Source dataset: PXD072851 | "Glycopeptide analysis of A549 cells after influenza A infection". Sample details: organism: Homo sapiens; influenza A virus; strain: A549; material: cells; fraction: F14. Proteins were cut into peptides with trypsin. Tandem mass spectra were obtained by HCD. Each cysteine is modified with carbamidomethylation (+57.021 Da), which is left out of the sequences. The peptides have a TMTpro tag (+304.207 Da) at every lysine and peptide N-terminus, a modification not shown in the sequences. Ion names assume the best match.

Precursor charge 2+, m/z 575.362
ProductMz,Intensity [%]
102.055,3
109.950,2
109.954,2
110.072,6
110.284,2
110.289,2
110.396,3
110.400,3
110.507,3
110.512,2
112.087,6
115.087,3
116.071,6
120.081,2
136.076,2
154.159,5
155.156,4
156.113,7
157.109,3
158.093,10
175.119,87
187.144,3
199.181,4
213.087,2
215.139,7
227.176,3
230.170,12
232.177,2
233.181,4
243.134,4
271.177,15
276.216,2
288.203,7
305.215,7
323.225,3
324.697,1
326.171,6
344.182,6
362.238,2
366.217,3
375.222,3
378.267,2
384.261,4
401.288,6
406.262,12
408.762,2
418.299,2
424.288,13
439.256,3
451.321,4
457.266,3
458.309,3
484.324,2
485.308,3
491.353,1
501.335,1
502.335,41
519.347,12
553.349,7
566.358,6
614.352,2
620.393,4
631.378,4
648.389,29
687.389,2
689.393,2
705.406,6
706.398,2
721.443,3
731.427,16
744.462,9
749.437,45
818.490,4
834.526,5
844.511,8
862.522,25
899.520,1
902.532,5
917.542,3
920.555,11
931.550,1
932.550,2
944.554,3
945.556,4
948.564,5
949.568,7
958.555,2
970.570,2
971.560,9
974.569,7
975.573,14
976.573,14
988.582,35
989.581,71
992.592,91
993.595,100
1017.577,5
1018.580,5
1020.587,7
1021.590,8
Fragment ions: {"175.119": "y1", "288.203": "y2", "401.288": "y3", "502.335": "y4", "631.378": "y5", "744.462": "y6", "406.262": "b1", "519.347": "b2", "648.389": "b3", "749.437": "b4", "862.522": "b5", "157.109": "y1-H2O", "158.093": "y1-NH3", "271.177": "y2-NH3", "384.261": "y3-NH3", "484.324": "y4-H2O", "485.308": "y4-NH3", "614.352": "y5-NH3", "501.335": "b2-H2O", "731.427": "b4-H2O", "844.511": "b5-H2O", "378.267": "a1", "491.353": "a2", "620.393": "a3", "721.443": "a4", "834.526": "a5", "566.358": "p-H2O++", "326.171": "int. LET-H2O", "344.182": "int. LET", "457.266": "int. LETL", "102.055": "E immonium", "112.087": "R-NH3 immonium", "305.215": "intact tag"}
Ranking:
1. TLETLLR	0.45
2. TLETLIR	0.40
3. TLETILR	0.10